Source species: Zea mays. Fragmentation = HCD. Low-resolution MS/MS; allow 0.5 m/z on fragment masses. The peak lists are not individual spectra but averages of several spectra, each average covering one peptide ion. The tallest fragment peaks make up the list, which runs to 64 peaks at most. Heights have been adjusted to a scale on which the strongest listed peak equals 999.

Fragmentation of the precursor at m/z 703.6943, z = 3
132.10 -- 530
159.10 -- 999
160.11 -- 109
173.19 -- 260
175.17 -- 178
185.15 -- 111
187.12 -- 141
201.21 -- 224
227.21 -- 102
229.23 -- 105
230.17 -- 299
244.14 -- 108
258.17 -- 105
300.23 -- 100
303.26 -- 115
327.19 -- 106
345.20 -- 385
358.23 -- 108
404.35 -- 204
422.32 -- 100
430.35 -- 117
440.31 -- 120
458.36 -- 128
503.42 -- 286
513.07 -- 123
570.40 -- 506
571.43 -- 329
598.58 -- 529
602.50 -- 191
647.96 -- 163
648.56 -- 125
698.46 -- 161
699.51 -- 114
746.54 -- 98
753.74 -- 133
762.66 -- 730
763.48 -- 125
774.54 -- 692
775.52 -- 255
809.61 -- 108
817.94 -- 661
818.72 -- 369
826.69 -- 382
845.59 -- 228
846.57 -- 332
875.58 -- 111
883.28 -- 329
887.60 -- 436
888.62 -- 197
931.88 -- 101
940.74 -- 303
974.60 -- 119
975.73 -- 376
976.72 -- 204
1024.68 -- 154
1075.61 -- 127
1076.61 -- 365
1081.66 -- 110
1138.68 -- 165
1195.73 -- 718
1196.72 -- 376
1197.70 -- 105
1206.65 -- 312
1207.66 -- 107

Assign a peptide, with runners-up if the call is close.
SAADLQDNVGGGHLATVVTGAR - very strong

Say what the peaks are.
159.10 is b2, 175.17 is y1, 229.23 is y2-NH3, 230.17 is b3, 303.26 is y3, 327.19 is b4-H2O, 345.20 is b4, 404.35 is y4, 440.31 is b5-H2O, 458.36 is b5, 503.42 is y5, 513.07 is y10²⁺, 598.58 is y13²⁺, 602.50 is y6, 647.96 is y14²⁺, 762.66 is y16²⁺, 774.54 is y8, 775.52 is y8 isotope, 826.69 is y17²⁺, 883.28 is y18²⁺, 887.60 is y9, 888.62 is y9 isotope, 940.74 is y19²⁺, 1024.68 is y10, 1081.66 is y11, 1138.68 is y12, 1195.73 is y13, 1196.72 is y13 isotope